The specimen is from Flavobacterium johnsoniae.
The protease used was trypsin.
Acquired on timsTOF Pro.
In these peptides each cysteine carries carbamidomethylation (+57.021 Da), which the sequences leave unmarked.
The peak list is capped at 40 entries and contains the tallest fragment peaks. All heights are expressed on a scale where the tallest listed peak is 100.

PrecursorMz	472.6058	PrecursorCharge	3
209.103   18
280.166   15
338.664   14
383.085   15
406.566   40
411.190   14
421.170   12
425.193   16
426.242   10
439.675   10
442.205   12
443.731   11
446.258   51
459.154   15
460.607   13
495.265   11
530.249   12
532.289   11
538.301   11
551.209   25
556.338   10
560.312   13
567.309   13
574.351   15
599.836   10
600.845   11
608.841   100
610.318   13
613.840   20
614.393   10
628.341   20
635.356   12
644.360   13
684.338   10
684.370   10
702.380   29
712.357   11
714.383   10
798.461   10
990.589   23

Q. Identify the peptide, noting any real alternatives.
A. KAPETTTIKDLAK - 99%

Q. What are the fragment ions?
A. 280.166 = b3-17, 426.242 = b4, 446.258 = y4, 530.249 = internal PETTT, 556.338 = y5-18, 560.312 = y10^2, 574.351 = y5, 599.836 = b11^2, 608.841 = y11^2, 610.318 = b6-18, 628.341 = b6, 635.356 = b12^2, 644.360 = y12^2, 712.357 = b7-17, 990.589 = y9